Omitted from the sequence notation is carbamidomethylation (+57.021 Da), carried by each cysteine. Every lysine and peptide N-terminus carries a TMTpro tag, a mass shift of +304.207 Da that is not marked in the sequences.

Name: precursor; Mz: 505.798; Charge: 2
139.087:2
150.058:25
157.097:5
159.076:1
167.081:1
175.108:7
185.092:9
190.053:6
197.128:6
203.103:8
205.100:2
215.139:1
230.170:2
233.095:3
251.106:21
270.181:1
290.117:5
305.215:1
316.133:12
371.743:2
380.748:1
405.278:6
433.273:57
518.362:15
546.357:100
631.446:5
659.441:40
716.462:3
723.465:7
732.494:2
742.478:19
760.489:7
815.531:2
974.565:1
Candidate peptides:
* GAILTTM (98%)
Intensity explained: 86% | Bonds covered: 5 of 6 | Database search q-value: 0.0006
Marked peaks:
b3 546.357
b2 433.273
b4 659.441
y1 150.058
y2 251.106
b5-H2O 742.478
a3 518.362
internal-TT-H2O 185.092
internal-TT 203.103
internal-TT-CO 175.108
b5 760.489
a2 405.278
internal-LT-H2O 197.128
a4 631.446
y2-H2O 233.095
a5 732.494
tag ion 305.215
internal-LT 215.139

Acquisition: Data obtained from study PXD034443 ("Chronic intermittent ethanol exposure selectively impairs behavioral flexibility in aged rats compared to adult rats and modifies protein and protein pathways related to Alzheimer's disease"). Species: Rattus norvegicus. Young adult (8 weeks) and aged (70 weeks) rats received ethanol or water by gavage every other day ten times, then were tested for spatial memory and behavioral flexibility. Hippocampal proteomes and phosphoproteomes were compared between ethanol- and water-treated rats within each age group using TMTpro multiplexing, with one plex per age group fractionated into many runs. Conditions of this sample: material: hippocampus; time: young adult (8 weeks old at start); tmt mix: ethanol gavage and water gavage rats; fraction: 6. Digestion was done with trypsin. Instrument of acquisition: Q Exactive HF.